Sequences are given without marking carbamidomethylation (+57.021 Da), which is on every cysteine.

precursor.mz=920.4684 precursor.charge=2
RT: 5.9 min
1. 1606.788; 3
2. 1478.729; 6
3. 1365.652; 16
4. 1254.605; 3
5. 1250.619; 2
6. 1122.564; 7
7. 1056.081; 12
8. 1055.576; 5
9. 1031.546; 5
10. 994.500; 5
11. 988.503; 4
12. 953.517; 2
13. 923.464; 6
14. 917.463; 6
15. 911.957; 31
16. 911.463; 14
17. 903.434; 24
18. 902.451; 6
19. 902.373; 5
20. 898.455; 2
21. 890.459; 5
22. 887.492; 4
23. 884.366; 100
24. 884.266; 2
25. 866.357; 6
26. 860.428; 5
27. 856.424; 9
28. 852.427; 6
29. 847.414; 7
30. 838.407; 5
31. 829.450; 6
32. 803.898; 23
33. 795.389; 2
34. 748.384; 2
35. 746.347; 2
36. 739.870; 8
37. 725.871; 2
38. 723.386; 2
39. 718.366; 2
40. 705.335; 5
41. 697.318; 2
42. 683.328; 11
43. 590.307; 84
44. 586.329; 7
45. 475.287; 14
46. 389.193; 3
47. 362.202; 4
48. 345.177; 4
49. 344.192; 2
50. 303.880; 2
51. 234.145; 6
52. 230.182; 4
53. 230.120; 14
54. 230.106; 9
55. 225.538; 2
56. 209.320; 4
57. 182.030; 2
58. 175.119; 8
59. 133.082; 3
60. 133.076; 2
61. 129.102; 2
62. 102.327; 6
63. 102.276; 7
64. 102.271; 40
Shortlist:
- KRTAEHEAAQQDLQSK, probability 99%
Modifications: none | Chemical formula: C75H126N26O28 | Precursor mass error: -0.7 ppm | Matched intensity: 49% | Taxon: Homo sapiens | Neutral mass: 1838.922 Da | Stretches of unproven order: R2-E5
Peak annotations:
234.145,y2
362.202,y3
475.287,y4
590.307,y5
718.366,y6
917.463,y8
988.503,y9
1254.605,y11
856.424,y15++
586.329,b5
723.386,b6
852.427,b7
923.464,b8
994.500,b9
1122.564,b10
1250.619,b11
1365.652,b12
683.328,b12++
1478.729,b13
739.870,b13++
1606.788,b14
803.898,b14++
847.414,b15++
129.102,y1-H2O
344.192,y3-H2O
345.177,y3-NH3
795.389,b14-NH3++
838.407,b15-H2O++
911.463,precursor-H2O++
911.957,precursor-NH3++

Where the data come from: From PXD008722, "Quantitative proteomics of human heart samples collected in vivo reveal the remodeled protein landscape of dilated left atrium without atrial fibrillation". Sampled organism(s): Homo sapiens. Sample details: material: right atrium biopsy; clinical group: mitral valve regurgitation; fraction: 7. Digestion of the proteins employed trypsin. The spectra come from Q Exactive, and fragmentation was by HCD.